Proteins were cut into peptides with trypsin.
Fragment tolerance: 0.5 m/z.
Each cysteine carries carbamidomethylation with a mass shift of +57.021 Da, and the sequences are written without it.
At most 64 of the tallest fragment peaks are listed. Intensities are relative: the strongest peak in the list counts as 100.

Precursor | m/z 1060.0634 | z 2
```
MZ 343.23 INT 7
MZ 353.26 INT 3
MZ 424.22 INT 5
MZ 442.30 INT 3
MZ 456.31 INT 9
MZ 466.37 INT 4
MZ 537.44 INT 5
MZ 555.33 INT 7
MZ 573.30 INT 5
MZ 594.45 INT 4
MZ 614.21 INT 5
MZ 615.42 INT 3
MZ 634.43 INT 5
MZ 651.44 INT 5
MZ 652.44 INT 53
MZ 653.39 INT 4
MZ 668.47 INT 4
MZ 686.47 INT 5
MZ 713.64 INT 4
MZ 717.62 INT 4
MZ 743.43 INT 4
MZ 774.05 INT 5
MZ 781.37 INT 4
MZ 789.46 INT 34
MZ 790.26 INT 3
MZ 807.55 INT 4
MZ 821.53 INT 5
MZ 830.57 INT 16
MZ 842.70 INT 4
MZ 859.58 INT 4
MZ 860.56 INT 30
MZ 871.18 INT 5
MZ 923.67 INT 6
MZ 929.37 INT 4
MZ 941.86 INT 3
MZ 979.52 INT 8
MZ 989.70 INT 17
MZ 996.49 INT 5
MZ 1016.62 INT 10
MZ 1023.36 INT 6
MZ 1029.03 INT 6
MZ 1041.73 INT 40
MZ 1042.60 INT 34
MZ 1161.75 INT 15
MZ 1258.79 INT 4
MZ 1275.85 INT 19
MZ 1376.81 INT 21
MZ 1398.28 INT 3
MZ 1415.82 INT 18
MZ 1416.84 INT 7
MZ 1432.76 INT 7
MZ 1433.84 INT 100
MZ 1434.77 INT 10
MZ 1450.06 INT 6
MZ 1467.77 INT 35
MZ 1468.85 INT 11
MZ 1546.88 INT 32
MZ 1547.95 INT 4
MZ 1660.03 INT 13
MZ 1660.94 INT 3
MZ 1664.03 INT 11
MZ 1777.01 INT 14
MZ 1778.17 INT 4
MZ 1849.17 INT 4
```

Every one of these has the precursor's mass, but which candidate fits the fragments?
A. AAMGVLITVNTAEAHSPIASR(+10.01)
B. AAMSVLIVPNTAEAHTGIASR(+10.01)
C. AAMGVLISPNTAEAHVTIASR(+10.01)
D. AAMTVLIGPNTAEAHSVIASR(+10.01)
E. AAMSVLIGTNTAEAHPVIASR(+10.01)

Answer: E

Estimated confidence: 0.99
Fragment assignments: y14 1433.84; y6 652.44; b15 1467.77; y7 789.46; y15 1546.88; y8 860.56; y13 1376.81; y12 1275.85; y14-H2O 1415.82; y9 989.70; y16²⁺ 830.57; y11 1161.75; b18 1777.01; y16 1660.03; b17 1664.03; b15 iso1 1468.85; y14 iso1 1434.77; y4 456.31; y18²⁺ 923.67; y5-H2O 537.44; y6-H2O 634.43; b6 573.30; b7 686.47; y16-H2O²⁺ 821.53; b7-H2O 668.47; y6 iso1 653.39; b8 743.43; y8-H2O 842.70; b18 iso1 1778.17; y14²⁺ 717.62; y12-NH3 1258.79; y7 iso1 790.26; y16 iso1 1660.94; b5-H2O 442.30